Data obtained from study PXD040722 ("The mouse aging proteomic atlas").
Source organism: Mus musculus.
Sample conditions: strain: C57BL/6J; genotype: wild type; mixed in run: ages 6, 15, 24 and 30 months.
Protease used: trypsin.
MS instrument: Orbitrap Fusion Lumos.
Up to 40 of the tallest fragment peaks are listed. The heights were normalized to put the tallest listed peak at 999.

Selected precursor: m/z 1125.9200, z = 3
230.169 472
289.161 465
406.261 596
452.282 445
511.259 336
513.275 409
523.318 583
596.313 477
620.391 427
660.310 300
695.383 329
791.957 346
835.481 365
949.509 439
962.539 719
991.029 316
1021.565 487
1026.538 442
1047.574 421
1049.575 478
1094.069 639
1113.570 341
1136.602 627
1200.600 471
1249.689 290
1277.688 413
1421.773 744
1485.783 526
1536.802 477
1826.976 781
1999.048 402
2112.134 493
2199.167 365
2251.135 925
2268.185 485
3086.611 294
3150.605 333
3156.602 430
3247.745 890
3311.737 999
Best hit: [+304.2071]-TITSQWK[+304.2071]EEDATLSSPAVVM[+15.9949]PTM[+15.9949]GR, 0.90
Mods: a TMTpro tag on the N-terminus, a TMTpro tag on K7, oxidation on M20 and oxidation on M23; Molecular formula: C133[13C]14H241N33[15N]4O48S2; Mass error: +1.0 ppm; Explained intensity: 40%; Bonds covered: 10 of 24; Species: Mus musculus
Matched peaks:
ion	m/z
b10	1826.976
b1	406.261
b13	2112.134
b6	1021.565
b15-18	2268.185
y12-64	1200.600
y10-64	1026.538
b11^2	949.509
b3	620.391
b13-18^2	1047.574
y5-64	513.275
b12	1999.048
b14	2199.167
b5	835.481
b8^2	791.957
y11-64	1113.570
b12-18^2	991.029
y6-64	660.310